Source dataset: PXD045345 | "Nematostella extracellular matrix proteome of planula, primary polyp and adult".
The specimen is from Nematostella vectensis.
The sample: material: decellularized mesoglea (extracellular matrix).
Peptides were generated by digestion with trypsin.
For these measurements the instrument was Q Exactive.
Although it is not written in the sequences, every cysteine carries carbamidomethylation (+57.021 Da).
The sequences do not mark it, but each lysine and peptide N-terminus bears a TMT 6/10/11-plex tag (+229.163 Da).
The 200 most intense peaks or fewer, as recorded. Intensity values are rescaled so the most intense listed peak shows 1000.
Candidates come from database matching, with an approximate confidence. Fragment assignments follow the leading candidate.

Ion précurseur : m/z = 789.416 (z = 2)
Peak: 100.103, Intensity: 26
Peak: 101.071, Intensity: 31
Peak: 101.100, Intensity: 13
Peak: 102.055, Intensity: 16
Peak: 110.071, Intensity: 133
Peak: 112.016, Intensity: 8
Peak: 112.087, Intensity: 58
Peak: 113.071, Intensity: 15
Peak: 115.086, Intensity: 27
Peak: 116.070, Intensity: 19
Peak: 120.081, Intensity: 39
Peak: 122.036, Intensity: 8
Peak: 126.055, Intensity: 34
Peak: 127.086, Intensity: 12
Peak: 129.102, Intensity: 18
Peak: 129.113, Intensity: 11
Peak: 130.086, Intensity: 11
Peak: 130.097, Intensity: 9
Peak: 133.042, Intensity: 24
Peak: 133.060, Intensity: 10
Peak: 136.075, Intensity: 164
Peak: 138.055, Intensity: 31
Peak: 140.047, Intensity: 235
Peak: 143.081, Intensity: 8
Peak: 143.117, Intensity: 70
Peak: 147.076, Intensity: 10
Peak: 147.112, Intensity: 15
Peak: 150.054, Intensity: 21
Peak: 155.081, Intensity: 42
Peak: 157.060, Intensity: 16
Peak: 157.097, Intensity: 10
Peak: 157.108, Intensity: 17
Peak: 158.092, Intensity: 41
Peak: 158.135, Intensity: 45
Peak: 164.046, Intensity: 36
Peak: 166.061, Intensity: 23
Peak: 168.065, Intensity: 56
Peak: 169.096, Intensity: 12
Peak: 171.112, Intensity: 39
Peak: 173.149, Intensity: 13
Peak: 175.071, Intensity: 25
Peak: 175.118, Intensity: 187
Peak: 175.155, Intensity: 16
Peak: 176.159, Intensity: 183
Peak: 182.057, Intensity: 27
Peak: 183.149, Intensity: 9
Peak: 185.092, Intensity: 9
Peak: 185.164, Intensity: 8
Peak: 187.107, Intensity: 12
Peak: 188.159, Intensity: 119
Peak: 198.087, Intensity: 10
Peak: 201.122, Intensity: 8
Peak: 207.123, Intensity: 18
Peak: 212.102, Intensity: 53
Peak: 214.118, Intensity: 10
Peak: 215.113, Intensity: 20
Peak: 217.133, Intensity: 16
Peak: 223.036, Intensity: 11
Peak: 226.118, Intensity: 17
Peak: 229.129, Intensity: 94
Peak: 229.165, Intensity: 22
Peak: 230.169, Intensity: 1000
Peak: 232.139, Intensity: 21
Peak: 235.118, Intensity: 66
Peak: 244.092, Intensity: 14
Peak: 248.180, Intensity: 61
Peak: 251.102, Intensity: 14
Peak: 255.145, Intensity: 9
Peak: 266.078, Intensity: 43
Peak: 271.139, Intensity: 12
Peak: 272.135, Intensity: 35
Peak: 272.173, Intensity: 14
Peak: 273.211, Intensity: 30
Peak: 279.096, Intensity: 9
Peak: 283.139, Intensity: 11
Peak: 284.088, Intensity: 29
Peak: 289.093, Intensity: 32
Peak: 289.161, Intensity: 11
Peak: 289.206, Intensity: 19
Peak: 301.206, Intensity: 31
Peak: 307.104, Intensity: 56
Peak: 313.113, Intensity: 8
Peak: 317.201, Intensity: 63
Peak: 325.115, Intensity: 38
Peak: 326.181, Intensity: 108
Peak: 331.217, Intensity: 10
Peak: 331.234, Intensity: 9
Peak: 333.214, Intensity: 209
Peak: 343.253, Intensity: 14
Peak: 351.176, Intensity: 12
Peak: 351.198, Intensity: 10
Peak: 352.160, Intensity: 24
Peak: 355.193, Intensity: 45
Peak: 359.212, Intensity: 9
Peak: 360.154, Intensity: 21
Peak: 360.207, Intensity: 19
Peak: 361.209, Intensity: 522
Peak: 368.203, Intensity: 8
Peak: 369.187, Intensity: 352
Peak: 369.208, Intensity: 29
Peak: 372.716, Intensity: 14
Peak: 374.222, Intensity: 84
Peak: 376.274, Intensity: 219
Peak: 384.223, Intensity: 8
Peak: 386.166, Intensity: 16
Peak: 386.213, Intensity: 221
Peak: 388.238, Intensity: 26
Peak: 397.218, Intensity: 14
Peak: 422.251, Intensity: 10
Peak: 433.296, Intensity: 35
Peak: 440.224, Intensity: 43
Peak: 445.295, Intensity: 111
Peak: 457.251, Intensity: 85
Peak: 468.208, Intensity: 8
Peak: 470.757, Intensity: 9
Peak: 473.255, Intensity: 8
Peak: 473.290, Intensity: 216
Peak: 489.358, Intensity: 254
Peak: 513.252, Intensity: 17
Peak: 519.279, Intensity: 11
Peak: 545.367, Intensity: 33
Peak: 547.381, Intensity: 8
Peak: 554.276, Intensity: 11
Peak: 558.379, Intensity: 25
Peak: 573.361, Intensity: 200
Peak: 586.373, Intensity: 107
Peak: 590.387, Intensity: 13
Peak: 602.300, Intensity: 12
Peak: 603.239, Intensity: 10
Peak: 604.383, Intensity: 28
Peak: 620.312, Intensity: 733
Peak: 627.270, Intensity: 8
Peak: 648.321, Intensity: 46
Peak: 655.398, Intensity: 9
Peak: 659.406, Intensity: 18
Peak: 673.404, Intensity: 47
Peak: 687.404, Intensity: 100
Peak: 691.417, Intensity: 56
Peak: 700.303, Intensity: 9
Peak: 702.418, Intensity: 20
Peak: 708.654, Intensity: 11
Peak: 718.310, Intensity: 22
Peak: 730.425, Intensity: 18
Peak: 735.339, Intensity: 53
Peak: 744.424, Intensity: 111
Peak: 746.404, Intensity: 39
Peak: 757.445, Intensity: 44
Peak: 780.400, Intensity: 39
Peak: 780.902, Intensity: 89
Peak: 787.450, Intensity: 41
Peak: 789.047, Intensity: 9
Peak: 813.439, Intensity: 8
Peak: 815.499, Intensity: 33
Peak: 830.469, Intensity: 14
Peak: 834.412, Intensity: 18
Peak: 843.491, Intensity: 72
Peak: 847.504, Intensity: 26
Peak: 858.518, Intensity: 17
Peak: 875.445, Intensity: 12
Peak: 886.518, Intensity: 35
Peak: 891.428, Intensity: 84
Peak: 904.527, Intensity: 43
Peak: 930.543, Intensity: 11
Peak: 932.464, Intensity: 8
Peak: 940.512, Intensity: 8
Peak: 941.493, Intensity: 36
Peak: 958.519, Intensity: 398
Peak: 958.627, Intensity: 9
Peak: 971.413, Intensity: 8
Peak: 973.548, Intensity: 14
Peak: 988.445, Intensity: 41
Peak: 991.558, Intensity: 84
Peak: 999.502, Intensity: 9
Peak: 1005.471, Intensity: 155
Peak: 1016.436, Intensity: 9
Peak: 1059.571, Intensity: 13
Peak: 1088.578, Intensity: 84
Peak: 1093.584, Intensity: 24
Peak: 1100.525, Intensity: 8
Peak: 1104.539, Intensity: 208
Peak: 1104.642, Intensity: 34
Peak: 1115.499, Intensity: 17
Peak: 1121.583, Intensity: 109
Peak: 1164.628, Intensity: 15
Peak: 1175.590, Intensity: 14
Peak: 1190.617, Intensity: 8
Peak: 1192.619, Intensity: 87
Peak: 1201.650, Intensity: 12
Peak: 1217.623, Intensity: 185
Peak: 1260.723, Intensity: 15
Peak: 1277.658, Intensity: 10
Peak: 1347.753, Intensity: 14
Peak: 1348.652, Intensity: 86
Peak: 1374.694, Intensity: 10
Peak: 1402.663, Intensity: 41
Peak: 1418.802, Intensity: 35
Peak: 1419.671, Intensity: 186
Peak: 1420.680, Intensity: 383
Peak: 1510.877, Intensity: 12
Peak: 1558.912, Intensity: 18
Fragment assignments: 112.087 (immonium R-NH3) | 127.086 (internal-PG-CO) | 129.102 (internal-GV-CO) | 129.113 (immonium R) | 136.075 (immonium Y) | 155.081 (internal-PG) | 157.097 (internal-GV) | 157.108 (y_1-H2O) | 158.092 (y_1-NH3) | 169.096 (internal-AP) | 175.118 (y_1) | 212.102 (internal-PGG) | 214.118 (internal-VN) | 215.113 (y_2-NH3) | 226.118 (internal-APG) | 230.169 (tag ion) | 232.139 (y_2) | 251.102 (internal-DY-CO) | 271.139 (internal-VNG) | 272.135 (y_3-NH3) | 279.096 (internal-DY) | 283.139 (internal-APGG) | 289.161 (y_3) | 333.214 (a_1) | 361.209 (b_1) | 368.203 (y_4-H2O) | 369.187 (y_4-NH3) | 384.223 (internal-IVNG) | 386.166 (internal-NGVD) | 386.213 (y_4) | 440.224 (y_5-NH3) | 457.251 (y_5) | 545.367 (a_3) | 573.361 (b_3) | 620.312 (y_6) | 659.406 (a_4) | 687.404 (b_4) | 718.310 (y_7-NH3) | 735.339 (y_7) | 744.424 (b_5) | 780.902 (parent-NH3++) | 815.499 (a_6) | 834.412 (y_8) | 843.491 (b_6) | 891.428 (y_9) | 940.512 (b_7-H2O) | 941.493 (b_7-NH3) | 958.519 (b_7) | 988.445 (y_10-NH3) | 1005.471 (y_10) | 1093.584 (a_8) | 1104.539 (y_11) | 1121.583 (b_8) | 1164.628 (a_9) | 1175.590 (b_9-NH3) | 1192.619 (b_9) | 1217.623 (y_12)
What it could be: {"MIVNGVDYAPGGR": "99%"}
Mods: only the fixed ones
Molecular formula: C66[13C]4H113N18[15N]O20S
Monoisotopic mass: 1576.8235 Da
Explained intensity: 53%
Backbone bonds with an ion: 12 of 12
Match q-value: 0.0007
Protein: ILEI/PANDER domain-containing protein (NEMVEDRAFT_v1g210524, A7SDC2)
Location: 136-148
Taxon: Nematostella vectensis
Observed mass: 1576.817 Da